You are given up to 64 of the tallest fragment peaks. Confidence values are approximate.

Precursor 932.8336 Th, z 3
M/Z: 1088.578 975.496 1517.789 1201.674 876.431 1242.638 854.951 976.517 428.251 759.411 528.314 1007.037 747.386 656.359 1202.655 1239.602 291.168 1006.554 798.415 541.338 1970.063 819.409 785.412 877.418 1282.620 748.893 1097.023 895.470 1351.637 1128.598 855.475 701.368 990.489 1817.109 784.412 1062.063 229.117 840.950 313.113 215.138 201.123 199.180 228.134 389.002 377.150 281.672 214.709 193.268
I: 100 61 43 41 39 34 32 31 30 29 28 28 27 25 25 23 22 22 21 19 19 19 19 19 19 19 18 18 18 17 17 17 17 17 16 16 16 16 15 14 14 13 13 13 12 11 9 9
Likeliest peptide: IAKDLDEPIEDKEVLIVEDIIDSGK - 0.99
Modified residues: none | Chemical formula: C123H206N28O45 | Monoisotopic mass: 2795.4692 Da | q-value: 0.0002 | Protein: Hypoxanthine phosphoribosyltransferase (hpt, B0MEQ8) | Organism: Anaerostipes caccae
Identified fragments: 201.12 = int DL-CO, 229.12 = int DL, 291.17 = y3, 428.25 = b4, 541.34 = b5, 656.36 = b6, 747.39 = y7, 785.41 = b7, 798.42 = b14++, 854.95 = b15++, 876.43 = y8, 975.50 = y9, 1006.55 = y18++, 1062.06 = y19-H2O++, 1088.58 = y10, 1128.60 = y20++, 1201.67 = y11, 1239.60 = b11, 1242.64 = y22++

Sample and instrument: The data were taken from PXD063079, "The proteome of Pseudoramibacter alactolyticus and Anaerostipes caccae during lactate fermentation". Species in the dataset: Anaerostipes caccae and Pseudoramibacter alactolyticus. Sample conditions: material: cells; time: mid-exponential phase. Proteolysis: trypsin. Instrument: Q Exactive, HCD.